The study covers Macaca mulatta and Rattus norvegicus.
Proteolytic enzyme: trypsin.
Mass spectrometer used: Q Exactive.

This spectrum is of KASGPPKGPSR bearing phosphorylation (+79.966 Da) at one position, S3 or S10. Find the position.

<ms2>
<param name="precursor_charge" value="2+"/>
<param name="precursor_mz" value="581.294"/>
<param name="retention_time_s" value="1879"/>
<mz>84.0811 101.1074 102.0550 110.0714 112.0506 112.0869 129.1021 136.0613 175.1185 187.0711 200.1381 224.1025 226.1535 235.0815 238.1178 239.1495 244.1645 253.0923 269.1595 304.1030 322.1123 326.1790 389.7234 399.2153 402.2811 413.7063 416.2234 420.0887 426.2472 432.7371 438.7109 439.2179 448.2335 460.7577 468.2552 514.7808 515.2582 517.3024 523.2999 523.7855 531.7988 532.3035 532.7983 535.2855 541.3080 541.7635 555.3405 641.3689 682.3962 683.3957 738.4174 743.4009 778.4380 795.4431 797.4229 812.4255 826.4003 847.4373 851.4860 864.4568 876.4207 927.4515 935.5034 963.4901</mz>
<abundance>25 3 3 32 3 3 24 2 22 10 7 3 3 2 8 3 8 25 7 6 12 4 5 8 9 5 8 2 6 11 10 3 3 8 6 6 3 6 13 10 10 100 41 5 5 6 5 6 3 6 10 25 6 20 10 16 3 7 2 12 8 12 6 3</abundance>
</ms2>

Site assignment: S3 (KAS(ph)GPPKGPSR). A fit to y4 at 416.2234, y7 at 738.4174 and y8 at 795.4431 is obtained with S3 and not with S10.

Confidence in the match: 99%
Peaks accounted for: 84.0811 (imm. K-17); 101.1074 (a1); 112.0869 (imm. R-17); 175.1185 (y1); 200.1381 (b2); 269.1595 (b3-98); 326.1790 (b4-98); 416.2234 (y4); 432.7371 (y9-98^2); 468.2552 (y10-98^2); 532.3035 (prec-98^2); 641.3689 (y6); 738.4174 (y7); 795.4431 (y8); 864.4568 (y9-98); 935.5034 (y10-98)